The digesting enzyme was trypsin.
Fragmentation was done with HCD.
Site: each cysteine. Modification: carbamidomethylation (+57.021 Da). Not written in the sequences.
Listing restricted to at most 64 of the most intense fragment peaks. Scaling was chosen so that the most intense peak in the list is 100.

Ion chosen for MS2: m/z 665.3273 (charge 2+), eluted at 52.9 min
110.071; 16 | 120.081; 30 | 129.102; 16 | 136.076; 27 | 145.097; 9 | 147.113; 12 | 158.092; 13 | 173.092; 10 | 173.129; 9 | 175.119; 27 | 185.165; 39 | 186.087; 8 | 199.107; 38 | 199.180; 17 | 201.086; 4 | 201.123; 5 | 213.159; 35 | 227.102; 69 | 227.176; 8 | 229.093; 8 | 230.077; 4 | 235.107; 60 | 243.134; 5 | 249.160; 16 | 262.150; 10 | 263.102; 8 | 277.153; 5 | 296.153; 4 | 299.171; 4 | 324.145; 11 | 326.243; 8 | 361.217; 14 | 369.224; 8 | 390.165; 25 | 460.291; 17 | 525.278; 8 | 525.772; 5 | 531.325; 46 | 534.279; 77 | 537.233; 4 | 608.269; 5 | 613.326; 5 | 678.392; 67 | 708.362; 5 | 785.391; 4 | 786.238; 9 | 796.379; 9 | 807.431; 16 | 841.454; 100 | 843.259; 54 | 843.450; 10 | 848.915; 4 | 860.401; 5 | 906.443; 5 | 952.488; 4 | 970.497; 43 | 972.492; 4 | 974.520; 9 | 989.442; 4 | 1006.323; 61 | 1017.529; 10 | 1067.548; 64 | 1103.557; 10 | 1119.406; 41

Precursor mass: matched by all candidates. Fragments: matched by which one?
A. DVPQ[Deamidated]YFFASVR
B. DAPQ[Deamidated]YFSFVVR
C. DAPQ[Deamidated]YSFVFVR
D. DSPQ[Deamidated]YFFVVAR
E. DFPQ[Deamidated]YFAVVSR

The answer is DFPQ[Deamidated]YFAVVSR, option E. A count of matched b and y ions gives 2 for A, 1 for B, 1 for C, 1 for D and 11 for E.

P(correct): 99%
Peak labels:
F immonium	120.081
Y immonium	136.076
y1-NH3	158.092
y1	175.119
PQ[Deamidated]-CO internal	199.107
PQ[Deamidated] internal	227.102
a2	235.107
y2	262.150
b2	263.102
y3	361.217
PQ[Deamidated]Y internal	390.165
y4	460.291
y9-H2O²⁺	525.278
y5	531.325
y9²⁺	534.279
FPQ[Deamidated]Y internal	537.233
PQ[Deamidated]YFA internal	608.269
y6	678.392
y7	841.454
y8-H2O	952.488
y8	970.497
y9	1067.548